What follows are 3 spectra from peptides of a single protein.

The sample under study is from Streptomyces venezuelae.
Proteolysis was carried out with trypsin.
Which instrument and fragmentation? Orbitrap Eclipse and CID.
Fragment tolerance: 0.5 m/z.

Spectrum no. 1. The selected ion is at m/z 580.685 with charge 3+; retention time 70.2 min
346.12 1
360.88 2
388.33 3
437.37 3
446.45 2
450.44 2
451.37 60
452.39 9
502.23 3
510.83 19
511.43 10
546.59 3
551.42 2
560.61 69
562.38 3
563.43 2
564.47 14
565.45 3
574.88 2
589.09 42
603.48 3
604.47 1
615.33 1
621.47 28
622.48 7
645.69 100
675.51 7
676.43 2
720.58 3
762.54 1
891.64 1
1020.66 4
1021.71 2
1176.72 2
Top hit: [TMTpro]-GTVISEEVGLK[TMTpro]
Estimated probability: 0.99
Explained peaks:
346.12 1 unassigned
360.88 2 unassigned
388.33 3 unassigned
437.37 3 b6-H2O^2
446.45 2 b6^2
450.44 2 unassigned
451.37 60 y1
452.39 9 y1 iso1
502.23 3 unassigned
510.83 19 b7^2
511.43 10 unassigned
546.59 3 unassigned
551.42 2 unassigned
560.61 69 b8^2
562.38 3 b3
563.43 2 unassigned
564.47 14 y2
565.45 3 y2 iso1
574.88 2 precursor-H2O^3
589.09 42 b9^2
603.48 3 y3-H2O
604.47 1 y3-H2O iso1
615.33 1 unassigned
621.47 28 y3
622.48 7 y3 iso1
645.69 100 b10^2
675.51 7 b4
676.43 2 b4 iso1
720.58 3 y4
762.54 1 b5
891.64 1 b6
1020.66 4 b7
1021.71 2 b7 iso1
1176.72 2 b9

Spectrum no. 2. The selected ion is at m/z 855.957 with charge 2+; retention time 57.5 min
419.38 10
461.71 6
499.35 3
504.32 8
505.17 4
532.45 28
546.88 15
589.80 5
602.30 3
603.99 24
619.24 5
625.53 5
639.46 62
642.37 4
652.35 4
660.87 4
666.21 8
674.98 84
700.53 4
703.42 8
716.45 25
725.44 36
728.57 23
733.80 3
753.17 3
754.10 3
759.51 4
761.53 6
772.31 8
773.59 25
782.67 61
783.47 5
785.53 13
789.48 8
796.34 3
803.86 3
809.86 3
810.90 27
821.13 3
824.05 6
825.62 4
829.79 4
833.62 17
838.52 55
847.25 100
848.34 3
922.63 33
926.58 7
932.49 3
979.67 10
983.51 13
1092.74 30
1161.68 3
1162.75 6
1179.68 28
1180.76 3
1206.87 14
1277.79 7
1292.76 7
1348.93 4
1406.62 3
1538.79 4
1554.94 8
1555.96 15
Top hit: [TMTpro]-NLPVGHGLNAATNE
Estimated probability: 0.99
Explained peaks:
419.38 10 b1
461.71 6 unassigned
499.35 3 unassigned
504.32 8 a2
505.17 4 unassigned
532.45 28 b2
546.88 15 b8^2
589.80 5 unassigned
602.30 3 y6-NH3
603.99 24 b9^2
619.24 5 y6
625.53 5 unassigned
639.46 62 b10^2
642.37 4 unassigned
652.35 4 unassigned
660.87 4 unassigned
666.21 8 unassigned
674.98 84 b11^2
700.53 4 a4
703.42 8 unassigned
716.45 25 unassigned
725.44 36 b12^2
728.57 23 b4
733.80 3 unassigned
753.17 3 unassigned
754.10 3 unassigned
759.51 4 unassigned
761.53 6 unassigned
772.31 8 unassigned
773.59 25 b13-H2O^2
782.67 61 b13^2
783.47 5 unassigned
785.53 13 b5
789.48 8 y8
796.34 3 unassigned
803.86 3 unassigned
809.86 3 unassigned
810.90 27 unassigned
821.13 3 unassigned
824.05 6 unassigned
825.62 4 unassigned
829.79 4 unassigned
833.62 17 unassigned
838.52 55 unassigned
847.25 100 precursor-H2O^2
848.34 3 unassigned
922.63 33 b6
926.58 7 y9
932.49 3 unassigned
979.67 10 b7
983.51 13 y10
1092.74 30 b8
1161.68 3 y12-H2O
1162.75 6 unassigned
1179.68 28 y12
1180.76 3 y12 iso1
1206.87 14 b9
1277.79 7 b10
1292.76 7 y13
1348.93 4 b11
1406.62 3 unassigned
1538.79 4 unassigned
1554.94 8 unassigned
1555.96 15 unassigned

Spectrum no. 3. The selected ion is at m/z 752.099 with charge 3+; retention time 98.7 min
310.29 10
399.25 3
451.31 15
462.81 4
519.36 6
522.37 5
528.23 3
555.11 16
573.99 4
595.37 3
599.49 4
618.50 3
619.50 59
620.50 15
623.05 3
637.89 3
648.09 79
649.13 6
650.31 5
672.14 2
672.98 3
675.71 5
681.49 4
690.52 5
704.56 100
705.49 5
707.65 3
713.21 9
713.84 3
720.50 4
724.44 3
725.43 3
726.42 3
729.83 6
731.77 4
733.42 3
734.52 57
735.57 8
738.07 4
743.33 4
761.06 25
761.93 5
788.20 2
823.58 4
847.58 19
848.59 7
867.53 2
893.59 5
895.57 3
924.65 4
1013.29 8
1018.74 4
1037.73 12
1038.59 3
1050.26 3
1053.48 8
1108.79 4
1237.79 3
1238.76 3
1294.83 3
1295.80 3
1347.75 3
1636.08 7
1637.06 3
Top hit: [TMTpro]-EYVDLIAEGIIDPAK[TMTpro]
Estimated probability: 0.99
Explained peaks:
310.29 10 y3^2
399.25 3 unassigned
451.31 15 y1
462.81 4 unassigned
519.36 6 unassigned
522.37 5 y2
528.23 3 unassigned
555.11 16 b7^2
573.99 4 y8^2
595.37 3 unassigned
599.49 4 unassigned
618.50 3 unassigned
619.50 59 y3
620.50 15 y3 iso1
623.05 3 unassigned
637.89 3 unassigned
648.09 79 b9^2
649.13 6 unassigned
650.31 5 unassigned
672.14 2 unassigned
672.98 3 unassigned
675.71 5 unassigned
681.49 4 unassigned
690.52 5 unassigned
704.56 100 b10^2
705.49 5 unassigned
707.65 3 unassigned
713.21 9 unassigned
713.84 3 unassigned
720.50 4 unassigned
724.44 3 unassigned
725.43 3 unassigned
726.42 3 unassigned
729.83 6 unassigned
731.77 4 unassigned
733.42 3 unassigned
734.52 57 y4
735.57 8 y4 iso1
738.07 4 unassigned
743.33 4 unassigned
761.06 25 b11^2
761.93 5 unassigned
788.20 2 unassigned
823.58 4 unassigned
847.58 19 y5
848.59 7 y5 iso1
867.53 2 unassigned
893.59 5 b14-H2O^2
895.57 3 unassigned
924.65 4 b5
1013.29 8 unassigned
1018.74 4 unassigned
1037.73 12 b6
1038.59 3 b6 iso1
1050.26 3 unassigned
1053.48 8 unassigned
1108.79 4 b7
1237.79 3 b8
1238.76 3 unassigned
1294.83 3 b9
1295.80 3 b9 iso1
1347.75 3 unassigned
1636.08 7 b12
1637.06 3 b12 iso1

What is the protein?
Chaperonin GroEL (groL, A0A5P2AT64).

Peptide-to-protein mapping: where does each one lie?
GTVISEEVGLK (296-306), NLPVGHGLNAATNE (470-483), EYVDLIAEGIIDPAK (483-497).

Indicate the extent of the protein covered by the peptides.
39 of the 542 residues, or 7%.